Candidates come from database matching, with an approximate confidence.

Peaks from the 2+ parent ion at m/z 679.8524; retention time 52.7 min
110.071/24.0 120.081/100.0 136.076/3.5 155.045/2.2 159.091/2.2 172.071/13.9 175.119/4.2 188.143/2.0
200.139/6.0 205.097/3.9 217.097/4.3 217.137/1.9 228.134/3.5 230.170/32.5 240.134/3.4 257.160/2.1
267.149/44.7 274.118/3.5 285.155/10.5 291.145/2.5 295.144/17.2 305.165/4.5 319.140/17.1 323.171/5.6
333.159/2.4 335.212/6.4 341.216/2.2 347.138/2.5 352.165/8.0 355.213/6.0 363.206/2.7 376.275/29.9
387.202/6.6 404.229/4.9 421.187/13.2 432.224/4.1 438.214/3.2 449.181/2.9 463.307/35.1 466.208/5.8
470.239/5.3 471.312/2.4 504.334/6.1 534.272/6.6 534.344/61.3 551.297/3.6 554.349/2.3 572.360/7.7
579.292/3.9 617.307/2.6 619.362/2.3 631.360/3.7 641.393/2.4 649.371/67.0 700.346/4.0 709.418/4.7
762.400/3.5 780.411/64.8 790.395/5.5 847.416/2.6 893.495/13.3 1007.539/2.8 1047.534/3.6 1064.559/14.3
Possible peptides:
1. FFGNLMDASK(tmt) [very strong]
Modified residues: a TMT 6/10/11-plex tag on K10 | Precursor error: -0.0 ppm | Share of listed intensity explained: 78% | Bond coverage: 8 of 9 | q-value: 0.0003 | Protein match: Phosphoglucomutase-1 (Pgm1, Q9D0F9) | Organism: Mus musculus | Neutral mass: 1357.690 Da
Fragment ions:
mz,ion
376.275,y1
463.307,y2
534.344,y3
649.371,y4
780.411,y5
893.495,y6
1007.539,y7
1064.559,y8
295.144,b2
352.165,b3
466.208,b4
579.292,b5
631.360,y4-H2O
762.400,y5-H2O
1047.534,y8-NH3
449.181,b4-NH3
267.149,a2
438.214,a4
551.297,a5
172.071,int GN
200.139,int NL-CO
205.097,int FG
228.134,int NL
285.155,int GNL
319.140,int FGN
432.224,int FGNL
120.081,imm F
230.170,cleaved tag

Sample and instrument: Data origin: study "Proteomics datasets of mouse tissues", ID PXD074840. Biological source: Mus musculus. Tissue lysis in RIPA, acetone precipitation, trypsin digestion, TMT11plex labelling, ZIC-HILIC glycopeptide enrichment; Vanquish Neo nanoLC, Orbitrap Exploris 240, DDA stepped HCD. Recorded for this sample: strain: C57BL/6N; sex: male and female mixed in TMT set. Protein cleavage by trypsin. Instrument: Orbitrap Exploris 240, HCD.